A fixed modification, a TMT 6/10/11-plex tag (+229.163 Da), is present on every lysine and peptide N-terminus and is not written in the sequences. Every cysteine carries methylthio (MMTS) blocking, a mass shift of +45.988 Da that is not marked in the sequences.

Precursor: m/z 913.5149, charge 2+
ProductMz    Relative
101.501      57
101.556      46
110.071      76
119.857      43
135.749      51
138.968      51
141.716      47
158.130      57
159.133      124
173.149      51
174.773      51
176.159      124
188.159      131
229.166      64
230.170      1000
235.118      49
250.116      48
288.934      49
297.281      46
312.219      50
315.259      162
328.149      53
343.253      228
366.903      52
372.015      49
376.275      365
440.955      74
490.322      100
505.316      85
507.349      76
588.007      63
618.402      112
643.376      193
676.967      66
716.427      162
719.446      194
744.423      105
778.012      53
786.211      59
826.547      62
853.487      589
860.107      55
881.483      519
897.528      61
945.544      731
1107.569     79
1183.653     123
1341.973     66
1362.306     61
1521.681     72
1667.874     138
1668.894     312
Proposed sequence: LFH(ox)THPETLEK 90%
Chemical formula: C78[13C]8H134N18[15N]2O23 | Theoretical neutral mass: 1825.0140 Da | Mass error: +0.7 ppm | Intensity explained: 67% | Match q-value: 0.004 | Source protein: Myoglobin (MB, P02170) | Taxon: Oryctolagus cuniculus | Measured neutral mass: 1825.015 Da | Stretches of unproven order: P6-E7
Peak labels: y1 = 376.275, y2 = 505.316, y3 = 618.402, y4 = 719.446, y6 = 945.544, y8 = 1183.653, b1 = 343.253, b2 = 490.322, b3 = 643.376, b4 = 744.423, b5 = 881.483, b7 = 1107.569, a1 = 315.259, a4 = 716.427, a5 = 853.487, int. HP = 235.118, int. PET = 328.149, immonium H = 110.071, intact tag = 230.170

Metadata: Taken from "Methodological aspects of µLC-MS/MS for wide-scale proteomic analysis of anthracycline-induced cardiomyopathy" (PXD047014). The sample comes from Oryctolagus cuniculus. Sample details: strain: New Zealand White; material: left ventricular myocardium; tmt channels: daunorubicin-treated and saline control, 3 animals each. Enzyme: trypsin. Fragmentation: HCD; instrument: Q Exactive.